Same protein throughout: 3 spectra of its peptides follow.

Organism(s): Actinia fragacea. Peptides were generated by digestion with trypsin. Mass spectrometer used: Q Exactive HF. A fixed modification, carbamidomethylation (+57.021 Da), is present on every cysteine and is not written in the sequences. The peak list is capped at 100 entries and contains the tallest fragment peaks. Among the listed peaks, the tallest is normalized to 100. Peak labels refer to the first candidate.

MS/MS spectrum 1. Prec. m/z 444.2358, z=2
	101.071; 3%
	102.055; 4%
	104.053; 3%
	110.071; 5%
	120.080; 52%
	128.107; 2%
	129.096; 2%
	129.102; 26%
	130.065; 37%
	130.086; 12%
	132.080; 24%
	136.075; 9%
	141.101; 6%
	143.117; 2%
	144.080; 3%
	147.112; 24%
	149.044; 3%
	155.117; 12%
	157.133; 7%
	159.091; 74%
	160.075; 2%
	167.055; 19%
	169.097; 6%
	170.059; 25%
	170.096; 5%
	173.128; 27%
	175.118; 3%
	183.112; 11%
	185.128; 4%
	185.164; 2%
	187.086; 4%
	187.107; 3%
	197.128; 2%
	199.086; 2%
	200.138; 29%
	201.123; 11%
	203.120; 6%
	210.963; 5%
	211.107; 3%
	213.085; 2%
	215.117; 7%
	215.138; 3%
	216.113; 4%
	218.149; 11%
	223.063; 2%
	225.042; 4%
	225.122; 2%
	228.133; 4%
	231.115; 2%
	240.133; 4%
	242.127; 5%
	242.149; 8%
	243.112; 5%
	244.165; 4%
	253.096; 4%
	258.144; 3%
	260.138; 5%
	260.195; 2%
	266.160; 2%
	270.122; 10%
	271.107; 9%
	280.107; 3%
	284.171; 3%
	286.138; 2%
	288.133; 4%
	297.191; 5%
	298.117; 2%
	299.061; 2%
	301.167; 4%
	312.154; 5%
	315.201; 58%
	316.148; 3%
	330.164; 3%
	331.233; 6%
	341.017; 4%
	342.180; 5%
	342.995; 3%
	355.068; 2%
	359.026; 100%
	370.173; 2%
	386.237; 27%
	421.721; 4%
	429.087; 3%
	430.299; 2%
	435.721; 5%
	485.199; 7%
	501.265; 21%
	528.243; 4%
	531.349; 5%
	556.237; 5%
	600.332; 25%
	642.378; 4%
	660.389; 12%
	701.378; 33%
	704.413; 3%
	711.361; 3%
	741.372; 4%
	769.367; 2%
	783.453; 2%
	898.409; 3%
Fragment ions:
129.102 → y1-H2O
130.086 → y1-NH3
147.112 → y1
159.091 → imm(W)
200.138 → y2-H2O
201.123 → y2-NH3
218.149 → y2
240.133 → int. APA
242.127 → y5-H2O++
260.138 → a2
270.122 → b2-H2O
286.138 → int. VDA
288.133 → b2
297.191 → y3-H2O
315.201 → y3
316.148 → int. TVD
386.237 → y4
435.721 → p-NH3++
501.265 → y5
600.332 → y6
701.378 → y7
Sequence: WTVDAPAK
ID confidence: very high, 99%

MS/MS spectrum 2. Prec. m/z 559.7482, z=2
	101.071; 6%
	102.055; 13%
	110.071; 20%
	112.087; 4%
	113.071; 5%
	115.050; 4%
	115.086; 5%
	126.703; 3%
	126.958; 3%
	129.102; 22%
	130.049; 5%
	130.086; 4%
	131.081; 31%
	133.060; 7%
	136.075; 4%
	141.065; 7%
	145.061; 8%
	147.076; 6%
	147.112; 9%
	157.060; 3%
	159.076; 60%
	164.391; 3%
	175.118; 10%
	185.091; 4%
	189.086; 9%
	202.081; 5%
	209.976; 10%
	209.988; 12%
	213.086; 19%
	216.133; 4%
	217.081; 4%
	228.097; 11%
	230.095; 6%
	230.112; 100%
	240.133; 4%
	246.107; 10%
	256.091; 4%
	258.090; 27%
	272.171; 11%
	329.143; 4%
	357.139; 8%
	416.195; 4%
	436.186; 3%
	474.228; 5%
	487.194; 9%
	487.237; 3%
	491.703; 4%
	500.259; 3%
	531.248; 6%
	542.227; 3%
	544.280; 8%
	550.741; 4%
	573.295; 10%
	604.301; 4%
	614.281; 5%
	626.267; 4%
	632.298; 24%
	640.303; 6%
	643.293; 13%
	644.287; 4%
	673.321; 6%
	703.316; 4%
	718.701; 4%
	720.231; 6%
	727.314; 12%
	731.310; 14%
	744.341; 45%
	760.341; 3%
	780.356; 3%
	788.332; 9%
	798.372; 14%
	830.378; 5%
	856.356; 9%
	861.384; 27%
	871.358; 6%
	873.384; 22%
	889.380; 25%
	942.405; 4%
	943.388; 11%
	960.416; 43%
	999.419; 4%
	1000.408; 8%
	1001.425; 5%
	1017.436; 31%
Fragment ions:
102.055 → imm(E)
112.087 → imm(R-NH3)
115.050 → y1-H2O
131.081 → a2
133.060 → y1
141.065 → b2-H2O
145.061 → int. GS
159.076 → b2
189.086 → int. SE-CO
213.086 → y2-NH3
217.081 → int. SE
228.097 → b3-H2O
230.095 → int. PC-CO
230.112 → y2
246.107 → b3
258.090 → int. PC
357.139 → b4-H2O
436.186 → b8-H2O++
474.228 → int. SETR
487.194 → y4
550.741 → p-H2O++
604.301 → a6
614.281 → b6-H2O
626.267 → y5-NH3
632.298 → b6
643.293 → y5
727.314 → y6-NH3
744.341 → y6
856.356 → y7-NH3
861.384 → a8
873.384 → y7
889.380 → b8
942.405 → y8-H2O
943.388 → y8-NH3
960.416 → y8
999.419 → y9-H2O
1000.408 → y9-NH3
1017.436 → y9
Sequence: TGSETRPCPN
ID confidence: very high, 99%

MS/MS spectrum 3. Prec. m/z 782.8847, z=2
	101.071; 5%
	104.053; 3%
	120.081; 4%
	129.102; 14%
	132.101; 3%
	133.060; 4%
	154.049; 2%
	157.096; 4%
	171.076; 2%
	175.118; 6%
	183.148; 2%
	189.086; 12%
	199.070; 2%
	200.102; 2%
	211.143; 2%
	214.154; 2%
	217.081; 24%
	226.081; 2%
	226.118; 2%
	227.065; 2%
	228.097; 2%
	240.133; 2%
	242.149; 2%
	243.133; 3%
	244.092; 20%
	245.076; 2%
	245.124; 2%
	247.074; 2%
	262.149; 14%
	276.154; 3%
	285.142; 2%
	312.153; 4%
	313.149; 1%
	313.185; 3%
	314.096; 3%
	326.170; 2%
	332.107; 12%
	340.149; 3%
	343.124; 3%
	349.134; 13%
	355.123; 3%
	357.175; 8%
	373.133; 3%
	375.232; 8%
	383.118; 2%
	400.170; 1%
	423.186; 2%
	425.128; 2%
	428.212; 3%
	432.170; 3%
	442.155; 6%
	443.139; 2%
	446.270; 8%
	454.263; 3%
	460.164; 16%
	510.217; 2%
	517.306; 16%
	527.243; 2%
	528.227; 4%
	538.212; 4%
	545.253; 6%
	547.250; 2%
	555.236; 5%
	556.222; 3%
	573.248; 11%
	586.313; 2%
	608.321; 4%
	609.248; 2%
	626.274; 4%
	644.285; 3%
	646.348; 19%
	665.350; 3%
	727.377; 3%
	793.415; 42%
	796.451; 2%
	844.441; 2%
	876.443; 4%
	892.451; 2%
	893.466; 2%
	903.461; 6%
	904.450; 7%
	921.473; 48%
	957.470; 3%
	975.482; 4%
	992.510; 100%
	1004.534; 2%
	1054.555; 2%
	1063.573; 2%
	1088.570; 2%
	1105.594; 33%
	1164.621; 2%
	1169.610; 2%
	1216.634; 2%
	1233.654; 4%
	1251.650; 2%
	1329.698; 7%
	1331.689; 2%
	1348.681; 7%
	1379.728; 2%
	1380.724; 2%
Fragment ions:
101.071 → imm(Q)
120.081 → imm(F)
175.118 → y1
189.086 → a2
199.070 → b2-H2O
200.102 → int. AQ
214.154 → int. QL-CO
217.081 → b2
227.065 → int. ED-H2O
242.149 → int. QL
244.092 → int. DQ
245.076 → int. ED
245.124 → y2-NH3
262.149 → y2
313.185 → int. QLA
314.096 → b3-H2O
332.107 → b3
355.123 → int. EDQ-H2O
357.175 → int. DQL
373.133 → int. EDQ
375.232 → y3
428.212 → int. DQLA
432.170 → a4
442.155 → b4-H2O
443.139 → b4-NH3
446.270 → y4
460.164 → b4
517.306 → y5
545.253 → a5
555.236 → b5-H2O
556.222 → b5-NH3
573.248 → b5
608.321 → y11-H2O++
626.274 → b6-H2O
644.285 → b6
646.348 → y6
793.415 → y7
903.461 → y8-H2O
904.450 → y8-NH3
921.473 → y8
975.482 → y9-NH3
992.510 → y9
1088.570 → y10-NH3
1105.594 → y10
1216.634 → y11-NH3
1233.654 → y11
1348.681 → y12
Sequence: SEDQLAQFEAAISR
ID confidence: very high, 99%

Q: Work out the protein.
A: Hemicentin-1-like (LOC116297261, A0A6P8I0R0, Actinia tenebrosa).

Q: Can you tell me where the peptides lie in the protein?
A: TGSETRPCPN (154-163), SEDQLAQFEAAISR (623-636), WTVDAPAK (825-832).

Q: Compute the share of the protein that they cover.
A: 3% coverage, from 32 of 1064 residues.